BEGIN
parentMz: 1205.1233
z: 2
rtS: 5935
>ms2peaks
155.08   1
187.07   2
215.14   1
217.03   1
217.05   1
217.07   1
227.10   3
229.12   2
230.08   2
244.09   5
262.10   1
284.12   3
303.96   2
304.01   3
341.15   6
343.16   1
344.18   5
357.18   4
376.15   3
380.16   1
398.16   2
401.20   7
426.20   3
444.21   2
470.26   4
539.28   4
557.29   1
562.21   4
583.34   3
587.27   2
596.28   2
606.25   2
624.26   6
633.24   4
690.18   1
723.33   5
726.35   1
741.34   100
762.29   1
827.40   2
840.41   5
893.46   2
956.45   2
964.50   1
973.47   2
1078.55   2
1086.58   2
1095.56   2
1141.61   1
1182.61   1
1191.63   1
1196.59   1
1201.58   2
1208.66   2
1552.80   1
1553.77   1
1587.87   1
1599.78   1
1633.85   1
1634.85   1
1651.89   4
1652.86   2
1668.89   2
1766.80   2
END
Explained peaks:
- 344.18: y3 +PEV
- 401.20: y4 +G
- 587.27: y6 +GE
- 741.34: y8 +PG
- 840.41: y9 +V
- 1201.58: y12 +TM[+15.9949]L
- 1599.78: y16
- 229.12: b2 +LD
- 357.18: b3 +Q
- 470.26: b4 +I
- 583.34: b5 +L
- 1208.66: b11
- 1668.89: b15
- 723.33: y8-H2O
- 964.50: b9-NH3
- 1078.55: b10-NH3
- 1191.63: b11-NH3
- 1552.80: b14-NH3
- 1651.89: b15-NH3
- 1196.59: precursor-NH3^2+
- 155.08: PG internal
- 187.07: GE internal
- 215.14: IT internal
- 227.10: PE internal
- 244.09: DQ internal
- 284.12: EGP internal
- 341.15: PGGE internal
- 398.16: PGGEG internal
Peptide call: LDQILLNGNNITM[+15.9949]LVPGGEGPEV
Probability: 99%
Monoisotopic mass: 2408.2257 Da
Intensity explained: 71%
Bond coverage: 11 of 22
Source protein: U6 snRNA-associated Sm-like protein LSm5 (LSM5, Q2HJH0)
Residues: 69-91
Taxon: Bos taurus
Measured neutral mass: 2408.232 Da
Order not shown by the fragments: L1-D2, L6-N7, G8-I11, T12-L14, P16-G17, G18-E19, P21-V23

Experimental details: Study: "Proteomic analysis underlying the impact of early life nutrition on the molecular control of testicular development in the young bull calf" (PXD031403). Source species: Bos taurus. Sample conditions: material: testes parenchyma. Digestion was done with trypsin. Instrument: Q Exactive; fragmentation: HCD.